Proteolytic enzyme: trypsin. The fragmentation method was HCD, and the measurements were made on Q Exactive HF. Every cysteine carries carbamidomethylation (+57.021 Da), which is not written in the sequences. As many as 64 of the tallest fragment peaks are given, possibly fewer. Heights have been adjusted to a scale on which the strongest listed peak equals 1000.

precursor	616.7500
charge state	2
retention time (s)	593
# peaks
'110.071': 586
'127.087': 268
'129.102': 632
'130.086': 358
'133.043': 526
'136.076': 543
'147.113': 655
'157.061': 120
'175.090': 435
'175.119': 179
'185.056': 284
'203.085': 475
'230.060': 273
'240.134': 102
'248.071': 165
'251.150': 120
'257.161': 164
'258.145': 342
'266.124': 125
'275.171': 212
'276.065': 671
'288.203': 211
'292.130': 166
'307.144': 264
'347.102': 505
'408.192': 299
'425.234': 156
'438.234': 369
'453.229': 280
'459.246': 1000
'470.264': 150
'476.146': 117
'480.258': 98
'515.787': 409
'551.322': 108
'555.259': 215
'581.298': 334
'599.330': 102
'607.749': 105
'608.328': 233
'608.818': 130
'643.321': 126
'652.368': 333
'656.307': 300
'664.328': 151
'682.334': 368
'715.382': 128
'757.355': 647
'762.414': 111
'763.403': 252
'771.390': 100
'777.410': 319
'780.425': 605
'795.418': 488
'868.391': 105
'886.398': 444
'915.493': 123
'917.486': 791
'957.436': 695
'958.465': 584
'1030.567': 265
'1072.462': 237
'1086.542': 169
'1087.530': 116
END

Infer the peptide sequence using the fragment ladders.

The neutral mass calculated from the precursor m/z 616.7500 and charge 2+ is 1231.485 Da.

y series from the C-terminal end, starting value H2O + H+ (19.018):
y1 147.113: +128.095 = K
y2 307.144: +160.031 = C(+57.02)
y3 408.192: +101.048 = T
y4 555.259: +147.067 = F
y5 656.307: +101.048 = T
y6 757.355: +101.048 = T
y7 886.398: +129.043 = E
y8 957.436: +71.038 = A
y9 1072.462: +115.026 = D
Whole peptide (MH+) minus the last y ion: 160.03 = C(+57.02)

b series, N-terminal end first, starting from the mass of a proton (1.007):
b2 276.065: +275.058 = a mass that would fit C(+57.02) + D
b3 347.102: +71.037 = A
b4 476.146: +129.044 = E

With a calculated mass of 1231.485 Da, CDAETTFTCK is the matched peptide.

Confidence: 99%
Fragment matches:
y1-H2O 129.102
y1-NH3 130.086
a1 133.043
y1 147.113
a2 248.071
b2 276.065
y2 307.144
b3 347.102
y3 408.192
b4 476.146
y4 555.259
prec-H2O++ 607.749
y5 656.307
y6 757.355
y7-H2O 868.391
y7 886.398
y8 957.436
y9 1072.462
Further peaks fit a co-eluting peptide: AMIHQTIYQK, charge 2, m/z 616.83; its peaks: b2 203.085, y2 275.171, y3 438.234, b4 453.229, y4 551.322, y5 652.368, b6 682.334, y6 780.425, b7 795.418, y7 917.486, y8 1030.567, b9 1086.542